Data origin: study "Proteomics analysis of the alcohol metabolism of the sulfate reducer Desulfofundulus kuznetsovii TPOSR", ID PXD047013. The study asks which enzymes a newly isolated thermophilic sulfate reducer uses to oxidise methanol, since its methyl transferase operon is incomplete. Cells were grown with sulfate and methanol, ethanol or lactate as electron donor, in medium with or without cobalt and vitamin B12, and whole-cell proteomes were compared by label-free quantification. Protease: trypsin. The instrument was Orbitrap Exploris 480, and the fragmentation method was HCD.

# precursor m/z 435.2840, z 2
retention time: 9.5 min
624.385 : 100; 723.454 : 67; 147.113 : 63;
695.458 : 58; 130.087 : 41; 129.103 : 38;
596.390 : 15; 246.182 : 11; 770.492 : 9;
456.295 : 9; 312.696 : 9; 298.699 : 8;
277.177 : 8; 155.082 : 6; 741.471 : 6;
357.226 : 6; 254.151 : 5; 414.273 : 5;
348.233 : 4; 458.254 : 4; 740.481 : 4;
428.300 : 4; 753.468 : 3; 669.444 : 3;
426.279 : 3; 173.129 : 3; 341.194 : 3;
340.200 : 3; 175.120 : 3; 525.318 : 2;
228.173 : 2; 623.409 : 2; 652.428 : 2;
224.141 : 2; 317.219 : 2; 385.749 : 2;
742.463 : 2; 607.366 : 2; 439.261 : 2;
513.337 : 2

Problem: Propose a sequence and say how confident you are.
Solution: {"VTRVPAVK": 0.99}

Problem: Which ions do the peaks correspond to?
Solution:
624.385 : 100 b6+; 723.454 : 67 b7+; 147.113 : 63 y1+;
695.458 : 58 a7+; 130.087 : 41 y1-NH3+; 129.103 : 38 y1-H2O+;
596.390 : 15 a6+; 246.182 : 11 y2+; 770.492 : 9 y7+;
456.295 : 9 b4+; 312.696 : 9 b6++; 298.699 : 8 ?;
277.177 : 8 b5++; 155.082 : 6 ?; 741.471 : 6 ?;
357.226 : 6 b3+; 254.151 : 5 ?; 414.273 : 5 y4+;
348.233 : 4 ?; 458.254 : 4 ?; 740.481 : 4 ?;
428.300 : 4 a4+; 753.468 : 3 y7-NH3+; 669.444 : 3 y6+;
426.279 : 3 precursor-H2O++; 173.129 : 3 a2+; 341.194 : 3 ?;
340.200 : 3 b3-NH3+; 175.120 : 3 ?; 525.318 : 2 ?;
228.173 : 2 y2-H2O+; 623.409 : 2 ?; 652.428 : 2 ?;
224.141 : 2 ?; 317.219 : 2 y3+; 385.749 : 2 y7++;
742.463 : 2 ?; 607.366 : 2 ?; 439.261 : 2 ?;
513.337 : 2 y5+

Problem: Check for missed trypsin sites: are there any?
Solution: The missed-cleavage count is 1, with no cut after R3.

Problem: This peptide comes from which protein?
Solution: Aldehyde ferredoxin oxidoreductase (GFC01_00320, A0A6N7IN37, Desulfofundulus thermobenzoicus), residues 405 to 412; it is shared, with other genes numbering 1.

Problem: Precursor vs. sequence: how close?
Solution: The computed m/z is 435.2820; the error is therefore +4.6 ppm.